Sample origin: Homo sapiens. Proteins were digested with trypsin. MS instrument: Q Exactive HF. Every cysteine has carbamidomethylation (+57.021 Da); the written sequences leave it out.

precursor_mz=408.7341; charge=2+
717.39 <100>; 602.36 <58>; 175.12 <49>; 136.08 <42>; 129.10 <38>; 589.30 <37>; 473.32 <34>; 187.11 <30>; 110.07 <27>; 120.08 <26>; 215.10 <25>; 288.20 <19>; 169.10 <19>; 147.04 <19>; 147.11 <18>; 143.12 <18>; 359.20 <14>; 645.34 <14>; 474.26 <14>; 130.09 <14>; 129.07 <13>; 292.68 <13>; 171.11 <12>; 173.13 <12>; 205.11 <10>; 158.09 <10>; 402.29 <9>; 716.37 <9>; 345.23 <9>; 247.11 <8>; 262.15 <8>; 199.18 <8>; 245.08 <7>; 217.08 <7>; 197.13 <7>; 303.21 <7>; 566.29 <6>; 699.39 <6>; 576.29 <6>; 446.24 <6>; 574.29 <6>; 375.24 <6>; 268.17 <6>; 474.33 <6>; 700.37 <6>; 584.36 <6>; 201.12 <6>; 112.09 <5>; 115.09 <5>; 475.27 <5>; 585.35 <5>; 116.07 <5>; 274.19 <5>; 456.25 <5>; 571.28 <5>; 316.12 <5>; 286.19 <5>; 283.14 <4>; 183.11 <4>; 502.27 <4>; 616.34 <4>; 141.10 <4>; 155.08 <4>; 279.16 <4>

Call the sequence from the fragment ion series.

Neutral mass 815.454 Da (precursor m/z 408.7341, 2+).

Stepping through the y ions from the C-terminus, beginning from water plus a proton (19.018):
y1 147.11: +128.09 = K
y2 303.21: +156.10 = R
y3 402.29: +99.08 = V
y4 473.32: +71.03 = A
y5 602.36: +129.04 = E
y6 717.39: +115.03 = D
MH+ minus the last y ion: 99.07 = V

VDEAVRK is the matched peptide, and its calculated mass is 815.450 Da.

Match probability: 99%
Ion assignments: y1 +K at 147.11 | y2 +R at 303.21 | y3 +V at 402.29 | y4 +A at 473.32 | y5 +E at 602.36 | y6 +D at 717.39 | y6^2+ at 359.20 | b2 +VD at 215.10 | y1-H2O at 129.10 | y1-NH3 at 130.09 | y2-NH3 at 286.19 | y5-H2O at 584.36 | y5-H2O^2+ at 292.68 | y6-H2O at 699.39 | a2 at 187.11 | DEA internal at 316.12 | imm R-NH3 at 112.09